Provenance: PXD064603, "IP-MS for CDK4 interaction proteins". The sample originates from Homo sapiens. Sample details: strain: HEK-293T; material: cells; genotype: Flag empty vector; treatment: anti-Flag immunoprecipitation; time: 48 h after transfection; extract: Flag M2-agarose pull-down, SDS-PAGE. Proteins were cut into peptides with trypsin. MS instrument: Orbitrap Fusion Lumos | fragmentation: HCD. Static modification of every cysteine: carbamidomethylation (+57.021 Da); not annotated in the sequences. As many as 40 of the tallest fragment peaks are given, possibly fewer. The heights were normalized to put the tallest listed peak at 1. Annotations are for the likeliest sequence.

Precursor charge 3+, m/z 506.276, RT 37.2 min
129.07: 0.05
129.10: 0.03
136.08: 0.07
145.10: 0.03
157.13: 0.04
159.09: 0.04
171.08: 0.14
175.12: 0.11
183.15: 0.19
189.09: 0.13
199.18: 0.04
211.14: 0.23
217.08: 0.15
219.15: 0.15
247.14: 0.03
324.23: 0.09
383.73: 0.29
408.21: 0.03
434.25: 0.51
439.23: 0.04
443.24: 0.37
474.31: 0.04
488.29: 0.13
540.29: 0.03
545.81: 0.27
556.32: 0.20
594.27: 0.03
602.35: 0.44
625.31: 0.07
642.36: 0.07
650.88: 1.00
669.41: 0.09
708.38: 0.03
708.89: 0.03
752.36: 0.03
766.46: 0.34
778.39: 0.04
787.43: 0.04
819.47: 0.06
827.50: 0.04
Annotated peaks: 175.12: y_1 | 183.15: internal-PL-CO | 189.09: a_2 | 211.14: internal-PL | 217.08: b_2 | 434.25: y_11+++ | 474.31: y_4 | 488.29: y_8++ | 545.81: y_9++ | 602.35: y_10++ | 642.36: y_11-NH3++ | 650.88: y_11++ | 819.47: y_7
Best candidate: TDPLDRPTFSVLR
Estimated confidence: firm, 99%
Other candidates: none
PTMs: none
Formula: C67H109N19O21
Calculated monoisotopic mass: 1515.8045 Da
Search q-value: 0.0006
From protein: Tyrosine-protein kinase Mer (MERTK, Q12866)
Position in protein: 839-851
Precursor neutral mass: 1515.806 Da
Order taken from the database: T1-D2, P7-F9, S10-L12